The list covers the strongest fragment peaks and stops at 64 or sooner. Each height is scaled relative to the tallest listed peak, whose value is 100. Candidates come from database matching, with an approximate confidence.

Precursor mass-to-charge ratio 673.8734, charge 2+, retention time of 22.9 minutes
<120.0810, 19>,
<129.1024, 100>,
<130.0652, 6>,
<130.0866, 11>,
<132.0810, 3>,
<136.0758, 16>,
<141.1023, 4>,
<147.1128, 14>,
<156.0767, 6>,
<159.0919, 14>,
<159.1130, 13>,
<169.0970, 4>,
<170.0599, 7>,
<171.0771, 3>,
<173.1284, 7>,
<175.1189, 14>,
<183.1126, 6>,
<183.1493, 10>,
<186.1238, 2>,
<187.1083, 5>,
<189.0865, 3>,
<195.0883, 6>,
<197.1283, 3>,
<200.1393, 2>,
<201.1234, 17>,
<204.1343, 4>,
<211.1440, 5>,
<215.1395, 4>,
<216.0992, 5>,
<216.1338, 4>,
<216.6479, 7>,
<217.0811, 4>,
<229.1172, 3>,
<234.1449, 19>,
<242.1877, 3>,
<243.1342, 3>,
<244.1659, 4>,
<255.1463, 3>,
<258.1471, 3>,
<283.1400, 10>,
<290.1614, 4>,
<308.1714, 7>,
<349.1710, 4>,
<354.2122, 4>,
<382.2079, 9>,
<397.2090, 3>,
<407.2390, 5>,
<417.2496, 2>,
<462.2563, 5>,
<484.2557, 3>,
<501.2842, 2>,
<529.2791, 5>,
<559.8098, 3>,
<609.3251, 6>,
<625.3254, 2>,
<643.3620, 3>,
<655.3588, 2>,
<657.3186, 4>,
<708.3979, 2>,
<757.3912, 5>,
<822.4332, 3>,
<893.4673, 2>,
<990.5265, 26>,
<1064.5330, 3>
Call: DLKPANVFLDSK (99%)
Modifications: none
Elemental formula: C61H99N15O19
Calculated monoisotopic mass: 1345.7242 Da
Backbone bonds with an ion: 10 of 11
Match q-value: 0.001
Protein: Serine/threonine-protein kinase Nek2 (Nek2, O35942)
Protein positions: 141-152
Neutral mass: 1345.732 Da
Order not fixed by the main ion series: D1-L2
Ions assigned: 120.0810 [Imm-F], 129.1024 [y1-H2O], 130.0866 [y1-NH3], 147.1128 [y1], 201.1234 [a2], 216.1338 [y2-H2O], 229.1172 [b2], 234.1449 [y2], 283.1400 [int. PAN], 349.1710 [y3], 382.2079 [int. PANV], 462.2563 [y4], 529.2791 [int. PANVF], 559.8098 [y10(2+)], 609.3251 [y5], 708.3979 [y6], 822.4332 [y7], 893.4673 [y8], 990.5265 [y9]

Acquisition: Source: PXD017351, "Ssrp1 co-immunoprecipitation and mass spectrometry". Material from Mus musculus was analysed. Recorded for this sample: strain: E14 embryonic stem cells; material: cells; treatment: control: 3HA tag only (empty pCAG-3HA); extract: anti-HA immunoprecipitation. The proteins were cleaved with trypsin. Fragmentation: HCD; instrument: Q Exactive.